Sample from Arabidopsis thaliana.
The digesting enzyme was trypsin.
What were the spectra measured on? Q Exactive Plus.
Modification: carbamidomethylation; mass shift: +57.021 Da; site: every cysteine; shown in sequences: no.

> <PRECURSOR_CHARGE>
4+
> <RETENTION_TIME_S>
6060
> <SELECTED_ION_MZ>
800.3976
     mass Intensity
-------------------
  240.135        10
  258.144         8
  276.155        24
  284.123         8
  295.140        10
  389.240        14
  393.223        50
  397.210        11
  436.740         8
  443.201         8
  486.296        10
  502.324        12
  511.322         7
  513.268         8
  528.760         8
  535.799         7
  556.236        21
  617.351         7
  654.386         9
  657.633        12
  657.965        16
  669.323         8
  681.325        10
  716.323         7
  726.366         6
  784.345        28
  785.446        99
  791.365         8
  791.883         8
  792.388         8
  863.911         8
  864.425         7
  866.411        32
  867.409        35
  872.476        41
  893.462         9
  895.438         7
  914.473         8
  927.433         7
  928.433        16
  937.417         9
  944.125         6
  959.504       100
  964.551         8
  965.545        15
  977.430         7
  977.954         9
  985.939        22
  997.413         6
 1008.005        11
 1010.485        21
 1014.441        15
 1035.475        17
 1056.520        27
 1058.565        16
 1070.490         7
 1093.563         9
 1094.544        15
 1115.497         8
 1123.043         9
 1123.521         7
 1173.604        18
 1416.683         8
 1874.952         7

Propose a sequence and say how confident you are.
AVPTNQDLDTEPKKETEEDVSSPADIIEK
Probability: 99%
Alternatives: none in contention

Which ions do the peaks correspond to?
276.155 y2
389.240 y3
502.324 y4
617.351 y5
785.446 y7
393.223 y7 2+
872.476 y8
436.740 y8 2+
959.504 y9
1058.565 y10
1173.604 y11
895.438 y16 2+
1008.005 y18 2+
1123.043 y20 2+
944.125 y25 3+
513.268 b14 3+
258.144 y2-H2O
937.417 b9-NH3
284.123 int(PAD)
397.210 int(PADI)
556.236 int(PTNQD)
669.323 int(PTNQDL)

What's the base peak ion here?
The peak at m/z 959.504 is the ion y9, which here means the last 9 residues (SSPADIIEK), charge 1+.